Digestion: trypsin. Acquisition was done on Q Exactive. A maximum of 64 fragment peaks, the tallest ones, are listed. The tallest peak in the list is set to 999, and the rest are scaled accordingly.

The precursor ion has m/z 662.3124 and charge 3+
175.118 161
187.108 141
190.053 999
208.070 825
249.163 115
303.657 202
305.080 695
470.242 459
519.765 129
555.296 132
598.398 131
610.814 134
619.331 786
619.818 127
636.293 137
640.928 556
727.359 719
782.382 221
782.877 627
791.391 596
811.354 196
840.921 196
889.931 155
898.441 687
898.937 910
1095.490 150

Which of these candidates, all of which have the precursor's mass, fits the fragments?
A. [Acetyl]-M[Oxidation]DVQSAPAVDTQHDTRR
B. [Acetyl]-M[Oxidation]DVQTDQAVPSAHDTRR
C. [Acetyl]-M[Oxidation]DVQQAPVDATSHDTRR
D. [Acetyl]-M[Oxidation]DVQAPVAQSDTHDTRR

B fits best.

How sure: confident, 99%
Assigned peaks:
175.118	y1
190.053	b1
305.080	b2
470.242	y8^2
555.296	y10^2
610.814	y11-17^2
619.331	y11^2
727.359	y13^2
782.382	y14-18^2
782.877	y14-17^2
791.391	y14^2
840.921	y15^2
889.931	y16-17^2
898.441	y16^2
898.937	y16^2 13C